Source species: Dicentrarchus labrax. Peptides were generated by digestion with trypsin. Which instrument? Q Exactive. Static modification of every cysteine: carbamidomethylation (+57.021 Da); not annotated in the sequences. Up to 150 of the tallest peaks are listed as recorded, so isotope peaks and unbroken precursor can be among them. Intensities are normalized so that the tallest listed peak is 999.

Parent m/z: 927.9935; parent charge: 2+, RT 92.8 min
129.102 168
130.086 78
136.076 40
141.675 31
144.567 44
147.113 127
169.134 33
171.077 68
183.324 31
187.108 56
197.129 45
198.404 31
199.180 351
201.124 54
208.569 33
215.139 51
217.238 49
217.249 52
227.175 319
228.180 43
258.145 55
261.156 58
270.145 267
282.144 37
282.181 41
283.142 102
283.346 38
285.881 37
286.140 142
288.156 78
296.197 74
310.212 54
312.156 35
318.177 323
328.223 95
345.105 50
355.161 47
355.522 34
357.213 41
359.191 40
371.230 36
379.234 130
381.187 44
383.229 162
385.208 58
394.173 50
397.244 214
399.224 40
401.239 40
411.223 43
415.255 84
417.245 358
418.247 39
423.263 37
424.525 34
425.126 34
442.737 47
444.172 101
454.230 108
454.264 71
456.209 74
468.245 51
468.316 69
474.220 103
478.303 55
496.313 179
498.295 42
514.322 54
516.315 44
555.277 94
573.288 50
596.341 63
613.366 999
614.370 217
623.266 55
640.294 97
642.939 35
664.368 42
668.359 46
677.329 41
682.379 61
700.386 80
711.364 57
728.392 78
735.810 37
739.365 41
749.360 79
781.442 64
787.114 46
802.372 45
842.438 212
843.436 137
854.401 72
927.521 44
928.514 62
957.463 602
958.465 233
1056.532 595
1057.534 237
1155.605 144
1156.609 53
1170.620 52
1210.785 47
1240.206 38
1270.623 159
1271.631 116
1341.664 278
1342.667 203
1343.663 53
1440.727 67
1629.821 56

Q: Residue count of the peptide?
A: Residue count: 18.

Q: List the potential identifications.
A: LITSVADVVN(+0.98)NDPVVGNK
Posterior probability: 0.98

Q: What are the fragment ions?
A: 129.10 -> y1-H2O | 130.09 -> y1-NH3 | 147.11 -> y1 | 169.13 -> int. PV-CO | 187.11 -> int. SV | 197.13 -> int. PV | 199.18 -> a2 | 215.14 -> int. IT | 227.18 -> b2 | 228.18 -> b2 13C | 258.15 -> int. SVA | 261.16 -> y2 | 270.15 -> int. TSV-H2O | 286.14 -> int. VAD | 288.16 -> int. TSV | 296.20 -> int. PVV | 310.21 -> b3-H2O | 312.16 -> int. DPV | 318.18 -> y3 | 328.22 -> b3 | 345.11 -> int. N(+0.98)ND | 359.19 -> int. TSVA | 385.21 -> int. VADV | 397.24 -> b4-H2O | 401.24 -> int. ITSV | 411.22 -> int. DPVV | 415.26 -> b4 | 417.25 -> y4 | 418.25 -> y4 13C | 444.17 -> int. VN(+0.98)ND | 496.31 -> b5-H2O | 514.32 -> b5 | 516.32 -> y5 | 596.34 -> y6-NH3 | 613.37 -> y6 | 614.37 -> y6 13C | 682.38 -> b7-H2O | 700.39 -> b7 | 711.36 -> y7-NH3 | 728.39 -> y7 | 781.44 -> b8-H2O | 842.44 -> y8 | 843.44 -> y8 13C | 957.46 -> y9 | 958.47 -> y9 13C | 1056.53 -> y10 | 1057.53 -> y10 13C | 1155.61 -> y11 | 1156.61 -> y11 13C | 1270.62 -> y12 | 1271.63 -> y12 13C | 1341.66 -> y13 | 1342.67 -> y13 13C | 1343.66 -> y13 13C2 | 1440.73 -> y14

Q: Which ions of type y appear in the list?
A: y1, y2, y3, y4, y5, y6, y7, y8, y9, y10, y11, y12, y13 and y14.

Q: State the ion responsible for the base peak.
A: The peak at m/z 613.366 comes from y6, that is, the last 6 residues (PVVGNK), charge 1+.

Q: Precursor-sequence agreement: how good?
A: The computed m/z is 927.9940; the error is therefore -0.5 ppm.

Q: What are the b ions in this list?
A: b2, b3, b4, b5 and b7.